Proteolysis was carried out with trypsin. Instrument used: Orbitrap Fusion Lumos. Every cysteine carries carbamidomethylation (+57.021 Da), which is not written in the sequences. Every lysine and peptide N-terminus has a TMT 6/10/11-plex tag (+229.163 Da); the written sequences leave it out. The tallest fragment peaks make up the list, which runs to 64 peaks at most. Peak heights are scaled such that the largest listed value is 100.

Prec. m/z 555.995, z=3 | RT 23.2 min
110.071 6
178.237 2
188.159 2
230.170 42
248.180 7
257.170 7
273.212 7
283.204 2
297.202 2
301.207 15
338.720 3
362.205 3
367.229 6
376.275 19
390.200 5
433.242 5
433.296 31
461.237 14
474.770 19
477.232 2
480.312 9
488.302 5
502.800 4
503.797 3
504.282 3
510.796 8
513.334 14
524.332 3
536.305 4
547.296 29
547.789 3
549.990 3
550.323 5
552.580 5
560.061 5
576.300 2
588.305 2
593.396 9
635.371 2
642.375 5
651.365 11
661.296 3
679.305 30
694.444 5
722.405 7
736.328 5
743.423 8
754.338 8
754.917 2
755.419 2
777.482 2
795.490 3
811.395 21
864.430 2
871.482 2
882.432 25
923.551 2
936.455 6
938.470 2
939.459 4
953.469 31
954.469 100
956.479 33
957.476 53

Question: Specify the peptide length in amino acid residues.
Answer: 10 amino acid residues.

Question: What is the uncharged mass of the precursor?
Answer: The m/z less the proton mass (1.00728), all multiplied by 3, is 1664.963 Da.

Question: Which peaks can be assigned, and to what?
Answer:
- y1, 376.275
- y2, 513.334
- y2 2+, 257.170
- y3, 642.375
- y4, 743.423
- y5, 871.482
- b1, 367.229
- b2, 480.312
- b3, 593.396
- b3 2+, 297.202
- b4, 694.444
- b5, 795.490
- b6, 923.551
- b4-H2O 2+, 338.720
- b5-H2O, 777.482
- b7-H2O 2+, 503.797
- prec-H2O 3+, 549.990
- prec-NH3 3+, 550.323
- immonium H, 110.071
- whole tag, 230.170

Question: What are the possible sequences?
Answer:
#1 HLITTQTEHK 0.99

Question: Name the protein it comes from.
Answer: cysteine desulfurase (NFS1, A0ABI7ZVE7), residues 148 to 157.

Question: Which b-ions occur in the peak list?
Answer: b1, b2, b3, b4, b5 and b6.

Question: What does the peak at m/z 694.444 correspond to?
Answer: m/z 694.444 is identified as b4, representing the first 4 residues (HLIT), charge 1+.